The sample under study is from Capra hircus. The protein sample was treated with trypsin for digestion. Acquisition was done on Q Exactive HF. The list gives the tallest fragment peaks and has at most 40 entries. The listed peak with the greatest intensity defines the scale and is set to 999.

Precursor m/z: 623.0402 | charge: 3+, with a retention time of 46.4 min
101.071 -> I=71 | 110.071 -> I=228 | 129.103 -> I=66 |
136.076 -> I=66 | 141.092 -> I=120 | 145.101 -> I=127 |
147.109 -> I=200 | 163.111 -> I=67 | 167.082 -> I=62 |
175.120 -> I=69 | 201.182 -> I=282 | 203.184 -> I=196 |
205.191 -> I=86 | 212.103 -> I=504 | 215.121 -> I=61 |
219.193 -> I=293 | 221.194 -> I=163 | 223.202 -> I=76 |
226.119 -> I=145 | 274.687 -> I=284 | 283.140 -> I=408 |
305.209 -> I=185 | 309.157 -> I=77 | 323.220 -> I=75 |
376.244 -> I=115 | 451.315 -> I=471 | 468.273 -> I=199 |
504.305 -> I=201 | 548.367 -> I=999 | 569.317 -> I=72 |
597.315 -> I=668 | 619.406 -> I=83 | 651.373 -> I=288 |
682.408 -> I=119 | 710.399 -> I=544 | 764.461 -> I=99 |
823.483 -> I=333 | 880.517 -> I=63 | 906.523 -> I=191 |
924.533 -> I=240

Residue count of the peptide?
Residue count: 11.

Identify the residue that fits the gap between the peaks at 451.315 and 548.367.
gap=97.052; residue=proline (P); residue mass=97.053

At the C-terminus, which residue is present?
Residue: lysine (K).

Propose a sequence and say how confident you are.
[iTRAQ8plex]-YEILTPNAIPK[iTRAQ8plex]
ID confidence: confident
Alternative assignments: none found

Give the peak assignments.
- y(1), 451.315
- y(2), 548.367
- y(2)^2, 274.687
- b(1), 468.273
- b(2), 597.315
- b(3), 710.399
- b(4), 823.483
- b(5), 924.533
- b(5)-H2O, 906.523
- a(2), 569.317
- a(3), 682.408
- internal-PN, 212.103
- internal-PNA, 283.140
- immonium Y, 136.076
- whole tag, 305.209

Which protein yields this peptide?
Myosin heavy chain 14 (MYH14, A0A452FDH8), residues 746 to 756 (other genes whose proteins hold it: 14).